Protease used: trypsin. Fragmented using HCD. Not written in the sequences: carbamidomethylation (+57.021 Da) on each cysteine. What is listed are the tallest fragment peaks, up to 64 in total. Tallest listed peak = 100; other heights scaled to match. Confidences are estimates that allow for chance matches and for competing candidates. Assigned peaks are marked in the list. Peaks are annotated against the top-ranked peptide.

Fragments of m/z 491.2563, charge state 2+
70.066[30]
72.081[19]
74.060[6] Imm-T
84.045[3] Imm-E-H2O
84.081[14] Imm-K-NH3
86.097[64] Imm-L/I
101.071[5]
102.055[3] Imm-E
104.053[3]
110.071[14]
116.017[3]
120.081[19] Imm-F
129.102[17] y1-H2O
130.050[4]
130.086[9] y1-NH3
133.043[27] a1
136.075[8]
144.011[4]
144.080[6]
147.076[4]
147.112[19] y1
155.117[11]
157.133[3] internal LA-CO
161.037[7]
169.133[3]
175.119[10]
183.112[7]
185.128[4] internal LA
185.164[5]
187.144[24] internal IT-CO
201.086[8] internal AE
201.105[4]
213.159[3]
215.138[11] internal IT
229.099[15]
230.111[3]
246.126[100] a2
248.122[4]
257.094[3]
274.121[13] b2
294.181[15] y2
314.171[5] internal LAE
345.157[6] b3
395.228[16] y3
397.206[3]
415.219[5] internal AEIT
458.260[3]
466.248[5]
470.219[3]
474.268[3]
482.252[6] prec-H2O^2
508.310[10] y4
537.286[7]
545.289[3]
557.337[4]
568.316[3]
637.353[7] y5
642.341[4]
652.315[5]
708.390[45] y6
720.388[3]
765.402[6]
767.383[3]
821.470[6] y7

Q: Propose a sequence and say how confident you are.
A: CLAEITFK (near certain)

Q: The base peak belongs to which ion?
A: At m/z 246.126: a2, corresponding to the first 2 residues (CL), charge 1+, minus CO.

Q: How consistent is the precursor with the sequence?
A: m/z (calc) = 491.2573; error = -2.1 ppm.

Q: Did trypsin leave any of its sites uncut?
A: Count: 0.

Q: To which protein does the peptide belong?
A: Splicing factor YJU2 (YJU2, Q9BW85), residues 83 to 90.